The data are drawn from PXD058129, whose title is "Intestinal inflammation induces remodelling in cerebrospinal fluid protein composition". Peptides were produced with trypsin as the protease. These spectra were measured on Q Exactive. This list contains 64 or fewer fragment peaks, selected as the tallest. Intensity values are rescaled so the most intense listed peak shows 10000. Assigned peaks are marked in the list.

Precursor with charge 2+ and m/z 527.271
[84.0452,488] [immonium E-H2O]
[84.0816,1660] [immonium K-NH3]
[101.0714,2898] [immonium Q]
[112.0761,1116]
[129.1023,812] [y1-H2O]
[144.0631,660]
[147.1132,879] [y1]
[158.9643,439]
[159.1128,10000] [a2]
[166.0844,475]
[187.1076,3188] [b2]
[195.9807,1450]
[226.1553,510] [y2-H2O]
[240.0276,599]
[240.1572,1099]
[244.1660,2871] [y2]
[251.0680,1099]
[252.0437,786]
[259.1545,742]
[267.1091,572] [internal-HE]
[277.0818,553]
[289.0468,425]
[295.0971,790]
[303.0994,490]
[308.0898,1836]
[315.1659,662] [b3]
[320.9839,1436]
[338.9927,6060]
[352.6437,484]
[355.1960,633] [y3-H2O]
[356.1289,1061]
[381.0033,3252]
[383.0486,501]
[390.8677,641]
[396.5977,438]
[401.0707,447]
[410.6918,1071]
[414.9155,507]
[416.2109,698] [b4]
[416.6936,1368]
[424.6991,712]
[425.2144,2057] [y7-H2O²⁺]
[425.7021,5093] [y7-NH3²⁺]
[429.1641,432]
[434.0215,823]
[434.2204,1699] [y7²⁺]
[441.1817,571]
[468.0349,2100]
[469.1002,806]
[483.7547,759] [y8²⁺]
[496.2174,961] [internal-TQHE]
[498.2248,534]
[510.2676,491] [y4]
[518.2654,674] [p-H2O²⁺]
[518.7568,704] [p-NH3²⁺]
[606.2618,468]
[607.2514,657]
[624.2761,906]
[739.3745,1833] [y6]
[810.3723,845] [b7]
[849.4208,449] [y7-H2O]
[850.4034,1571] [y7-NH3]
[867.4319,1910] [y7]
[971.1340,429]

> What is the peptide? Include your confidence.
#1 SVQTQHEPK (confidence 99%)

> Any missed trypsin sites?
No site was missed.